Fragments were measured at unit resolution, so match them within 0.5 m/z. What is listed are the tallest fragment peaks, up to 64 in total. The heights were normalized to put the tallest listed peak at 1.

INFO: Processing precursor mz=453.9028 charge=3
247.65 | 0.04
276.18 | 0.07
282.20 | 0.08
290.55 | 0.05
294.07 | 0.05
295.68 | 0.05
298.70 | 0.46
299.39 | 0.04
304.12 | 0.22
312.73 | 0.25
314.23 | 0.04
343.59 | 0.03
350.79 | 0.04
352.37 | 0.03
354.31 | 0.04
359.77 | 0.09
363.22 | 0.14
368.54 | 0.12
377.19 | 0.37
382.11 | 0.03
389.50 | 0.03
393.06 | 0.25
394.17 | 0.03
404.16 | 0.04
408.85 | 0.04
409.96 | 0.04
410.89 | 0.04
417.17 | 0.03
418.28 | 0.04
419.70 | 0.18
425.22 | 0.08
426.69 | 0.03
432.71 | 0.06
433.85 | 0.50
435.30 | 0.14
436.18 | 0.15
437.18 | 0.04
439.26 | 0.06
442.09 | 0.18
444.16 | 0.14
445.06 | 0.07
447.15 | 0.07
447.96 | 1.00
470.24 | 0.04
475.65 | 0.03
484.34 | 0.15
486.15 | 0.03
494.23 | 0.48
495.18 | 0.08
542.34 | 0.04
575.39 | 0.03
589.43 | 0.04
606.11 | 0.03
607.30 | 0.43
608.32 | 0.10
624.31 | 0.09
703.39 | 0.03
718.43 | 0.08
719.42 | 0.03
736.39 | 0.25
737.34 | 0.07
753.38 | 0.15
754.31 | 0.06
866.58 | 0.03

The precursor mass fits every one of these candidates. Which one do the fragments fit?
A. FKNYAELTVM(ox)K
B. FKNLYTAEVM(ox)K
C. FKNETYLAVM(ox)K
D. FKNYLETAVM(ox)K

Option A.

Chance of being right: 99%
Fragment ions: b2 = 276.18, y2 = 294.07, b5++ = 312.73, y6-H2O++ = 359.77, b6++ = 377.19, y3 = 393.06, y3 isotope = 394.17, y7++ = 404.16, b7++ = 433.85, p-H2O+++ = 447.96, b8++ = 484.34, y4 = 494.23, y4 isotope = 495.18, y5 or b10++ = 607.30, b5 = 624.31, y6 = 736.39, y6 isotope = 737.34, b6 = 753.38, b6 isotope = 754.31